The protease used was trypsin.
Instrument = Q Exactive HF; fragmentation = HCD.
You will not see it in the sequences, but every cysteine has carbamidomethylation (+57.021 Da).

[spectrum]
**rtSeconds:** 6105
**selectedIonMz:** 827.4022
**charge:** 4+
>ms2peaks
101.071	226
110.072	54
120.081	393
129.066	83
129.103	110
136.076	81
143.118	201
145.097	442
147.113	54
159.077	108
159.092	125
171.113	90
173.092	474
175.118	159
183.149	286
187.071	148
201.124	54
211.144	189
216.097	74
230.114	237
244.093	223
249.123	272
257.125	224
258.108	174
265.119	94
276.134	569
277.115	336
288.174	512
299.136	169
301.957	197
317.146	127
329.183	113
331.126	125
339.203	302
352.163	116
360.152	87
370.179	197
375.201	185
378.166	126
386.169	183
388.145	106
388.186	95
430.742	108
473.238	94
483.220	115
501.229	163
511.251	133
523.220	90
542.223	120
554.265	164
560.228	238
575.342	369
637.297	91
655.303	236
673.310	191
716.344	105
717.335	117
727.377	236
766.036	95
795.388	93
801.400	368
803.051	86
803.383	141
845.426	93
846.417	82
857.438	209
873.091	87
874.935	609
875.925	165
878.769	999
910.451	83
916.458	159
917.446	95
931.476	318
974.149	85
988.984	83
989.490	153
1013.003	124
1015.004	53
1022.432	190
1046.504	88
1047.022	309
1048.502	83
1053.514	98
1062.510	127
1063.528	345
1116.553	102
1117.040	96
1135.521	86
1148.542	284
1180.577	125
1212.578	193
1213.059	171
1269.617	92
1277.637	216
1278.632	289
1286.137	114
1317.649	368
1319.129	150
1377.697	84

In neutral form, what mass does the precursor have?
In daltons, 3305.580, from (m/z − 1.00728) × 4.

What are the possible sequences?
- TAGSAGDIPLQGDFSAEHM[Oxidation]IFGVEGIDPFRR (0.99)

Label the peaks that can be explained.
Q immonium 101.071
H immonium 110.072
F immonium 120.081
a(2) 145.097
b(2) 173.092
y(1) 175.118
AGS internal 216.097
b(3) 230.114
AGD internal 244.093
y(4) 2+ 288.174
b(4)-H2O 299.136
b(4) 317.146
SAGD internal 331.126
PLQ internal 339.203
b(5)-H2O 370.179
b(5) 388.186
y(7) 2+ 430.742
IDPF internal 473.238
PLQGD internal 511.251
b(7)-H2O 542.223
b(7) 560.228
y(4) 575.342
b(8)-H2O 655.303
b(8) 673.310
y(20) 3+ 766.036
y(14) 2+ 845.426
y(22) 3+ 846.417
y(23) 3+ 878.769
y(24) 3+ 916.458
y(17) 2+ 988.984
y(17) 2+ 13C 989.490
y(18)-H2O 2+ 1053.514
y(18) 2+ 1062.510
y(20)-CH4SO 2+ 1116.553
y(20) 2+ 1148.542
y(21)-CH4SO 2+ 1180.577
y(21) 2+ 1212.578
y(23) 2+ 1317.649

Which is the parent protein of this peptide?
ABC transporter I family member 21 (ABCI21, Q9XF19), residues 100 to 130; it is shared, with other genes numbering 2.

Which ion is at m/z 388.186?
m/z 388.186 = b(5); the first 5 residues (TAGSA), charge 1+.